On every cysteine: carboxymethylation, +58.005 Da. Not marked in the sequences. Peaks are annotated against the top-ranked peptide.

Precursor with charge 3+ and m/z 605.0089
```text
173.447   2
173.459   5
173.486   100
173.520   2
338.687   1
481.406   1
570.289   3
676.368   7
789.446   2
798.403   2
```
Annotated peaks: y6+ at 798.403, b6+ at 676.368, b6++ at 338.687, b7+ at 789.446
Peptide: HEPLAKIILFSNQFR (toss-up, 60%)
Precursor neutral mass: 1812.005 Da

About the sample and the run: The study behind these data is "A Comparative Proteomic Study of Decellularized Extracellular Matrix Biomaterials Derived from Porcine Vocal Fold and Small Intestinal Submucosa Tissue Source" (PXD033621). The origin of the sample is Sus scrofa. Conditions of this sample: material: vocal fold; treatment: native (not decellularized). Digestion of the proteins employed trypsin. Analysis was carried out on Orbitrap Fusion.